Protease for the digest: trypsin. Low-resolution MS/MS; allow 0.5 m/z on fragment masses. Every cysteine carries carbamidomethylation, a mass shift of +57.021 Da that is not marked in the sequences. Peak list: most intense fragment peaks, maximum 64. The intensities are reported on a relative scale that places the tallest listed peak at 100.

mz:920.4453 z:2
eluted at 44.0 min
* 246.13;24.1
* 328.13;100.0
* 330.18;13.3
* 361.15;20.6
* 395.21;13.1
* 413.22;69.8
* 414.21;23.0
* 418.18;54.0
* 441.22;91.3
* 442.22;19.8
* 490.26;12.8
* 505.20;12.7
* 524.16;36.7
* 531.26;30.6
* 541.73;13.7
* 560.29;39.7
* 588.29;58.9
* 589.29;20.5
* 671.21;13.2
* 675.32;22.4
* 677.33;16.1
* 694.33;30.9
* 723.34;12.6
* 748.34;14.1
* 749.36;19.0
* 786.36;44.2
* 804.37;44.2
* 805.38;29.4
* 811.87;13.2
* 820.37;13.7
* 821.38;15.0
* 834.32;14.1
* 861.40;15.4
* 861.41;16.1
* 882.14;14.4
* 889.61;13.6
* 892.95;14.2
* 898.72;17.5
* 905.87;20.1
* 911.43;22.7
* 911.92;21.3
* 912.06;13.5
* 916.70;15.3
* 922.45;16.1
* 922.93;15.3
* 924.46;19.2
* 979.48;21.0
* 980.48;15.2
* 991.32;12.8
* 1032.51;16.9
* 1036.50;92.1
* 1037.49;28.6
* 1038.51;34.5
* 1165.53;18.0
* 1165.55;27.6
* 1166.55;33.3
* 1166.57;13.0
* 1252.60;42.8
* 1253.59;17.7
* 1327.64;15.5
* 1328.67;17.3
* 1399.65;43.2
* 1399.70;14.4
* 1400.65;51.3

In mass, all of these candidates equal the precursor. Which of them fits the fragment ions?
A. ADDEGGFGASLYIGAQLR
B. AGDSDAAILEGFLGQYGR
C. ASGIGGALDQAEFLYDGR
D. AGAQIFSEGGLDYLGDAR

Option D. Matched ions (b and y): 3 for A, 3 for B, 0 for C and 19 for D.

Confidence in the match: almost certain, 99%
Annotated peaks:
y2: 246.13
b4: 328.13
y3: 361.15
a5: 413.22
y4: 418.18
b5: 441.22
b5 iso1: 442.22
y9++: 490.26
y5: 531.26
a6: 560.29
b6: 588.29
b6 iso1: 589.29
b7: 675.32
y6-NH3: 677.33
y6: 694.33
b8-H2O: 786.36
b8: 804.37
b8 iso1: 805.38
b9: 861.41
precursor-H2O++: 911.43
y8: 922.45
y9: 979.48
y9 iso1: 980.48
y10: 1036.50
y10 iso1: 1037.49
y11: 1165.55
y12: 1252.60
y12 iso1: 1253.59
y13: 1399.65